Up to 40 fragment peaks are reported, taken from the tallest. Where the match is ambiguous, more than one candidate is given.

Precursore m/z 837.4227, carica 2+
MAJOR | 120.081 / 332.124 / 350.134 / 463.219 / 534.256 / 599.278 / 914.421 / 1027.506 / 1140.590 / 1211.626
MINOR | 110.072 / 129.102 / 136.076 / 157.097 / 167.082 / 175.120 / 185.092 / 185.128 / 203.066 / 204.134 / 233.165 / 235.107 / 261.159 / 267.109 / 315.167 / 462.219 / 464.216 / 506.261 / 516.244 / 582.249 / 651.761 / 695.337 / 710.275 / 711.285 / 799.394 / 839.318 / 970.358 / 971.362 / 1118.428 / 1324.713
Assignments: 204.134 y2; 462.219 y4; 599.278 y5; 799.394 y7; 914.421 y8; 1027.506 y9; 1140.590 y10; 1211.626 y11; 1324.713 y12; 203.066 b2; 350.134 b3; 463.219 b4; 534.256 b5; 129.102 y1-H2O; 315.167 y3-H2O; 582.249 y5-NH3; 695.337 y6-NH3; 332.124 b3-H2O; 516.244 b5-H2O; 506.261 a5; 185.128 internal LA; 233.165 internal FL-CO; 235.107 internal SF; 261.159 internal FL; 267.109 internal HE; 110.072 imm(H); 120.081 imm(F)
Peptide: DSFLALLDSLHEEGK
Estimated confidence: 0.99
Close rivals: none
Modifications: none; Formula: C74H116N18O26; Error: +0.0 ppm; Share of listed intensity explained: 84%; Order taken from the database: D1-S2, S9-L10, G14-K15

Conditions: The sample material stems from Drosophila melanogaster. Protein cleavage by trypsin. The spectra come from Q Exactive, and fragmentation was by HCD.